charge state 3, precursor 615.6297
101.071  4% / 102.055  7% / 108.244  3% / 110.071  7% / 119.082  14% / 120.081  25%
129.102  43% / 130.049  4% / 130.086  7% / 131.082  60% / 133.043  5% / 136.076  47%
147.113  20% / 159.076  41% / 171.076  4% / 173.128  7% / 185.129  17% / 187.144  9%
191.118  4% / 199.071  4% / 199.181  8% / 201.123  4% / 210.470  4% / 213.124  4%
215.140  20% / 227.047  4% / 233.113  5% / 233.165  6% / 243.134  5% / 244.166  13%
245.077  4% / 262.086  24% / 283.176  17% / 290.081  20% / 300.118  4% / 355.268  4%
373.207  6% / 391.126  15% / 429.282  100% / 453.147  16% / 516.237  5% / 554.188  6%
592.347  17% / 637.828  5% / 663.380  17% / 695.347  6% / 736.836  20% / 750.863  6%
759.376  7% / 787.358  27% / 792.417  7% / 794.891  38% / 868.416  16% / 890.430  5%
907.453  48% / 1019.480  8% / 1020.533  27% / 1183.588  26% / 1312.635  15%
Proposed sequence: SAITC[Carbamidomethyl]EYLDEAYPGKK
P(correct): 0.99
Intensity explained: 75%; Taxon: Homo sapiens
Peak annotations:
101.071  4% [?] / 102.055  7% [Imm-E] / 108.244  3% [?] / 110.071  7% [?] / 119.082  14% [?] / 120.081  25% [?]
129.102  43% [y1-H2O] / 130.049  4% [?] / 130.086  7% [y1-NH3] / 131.082  60% [a2] / 133.043  5% [Imm-C(cam)] / 136.076  47% [Imm-Y]
147.113  20% [y1] / 159.076  41% [b2] / 171.076  4% [?] / 173.128  7% [?] / 185.129  17% [internal AI] / 187.144  9% [internal IT-CO]
191.118  4% [?] / 199.071  4% [?] / 199.181  8% [?] / 201.123  4% [?] / 210.470  4% [?] / 213.124  4% [?]
215.140  20% [internal IT] / 227.047  4% [?] / 233.113  5% [?] / 233.165  6% [?] / 243.134  5% [?] / 244.166  13% [a3]
245.077  4% [internal DE] / 262.086  24% [internal TC[Carbamidomethyl]] / 283.176  17% [internal PGK] / 290.081  20% [internal C[Carbamidomethyl]E] / 300.118  4% [?] / 355.268  4% [?]
373.207  6% [b4] / 391.126  15% [internal TC[Carbamidomethyl]E] / 429.282  100% [y4] / 453.147  16% [?] / 516.237  5% [?] / 554.188  6% [internal TC[Carbamidomethyl]EY]
592.347  17% [y5] / 637.828  5% [?] / 663.380  17% [y6] / 695.347  6% [?] / 736.836  20% [y12++] / 750.863  6% [?]
759.376  7% [?] / 787.358  27% [y13++] / 792.417  7% [y7] / 794.891  38% [?] / 868.416  16% [?] / 890.430  5% [y8-NH3]
907.453  48% [y8] / 1019.480  8% [?] / 1020.533  27% [y9] / 1183.588  26% [y10] / 1312.635  15% [y11]

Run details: The sample was prepared from Homo sapiens. Conditions of this sample: method: Q Exactive, LC-MS/MS. MS2 fragmentation method: HCD.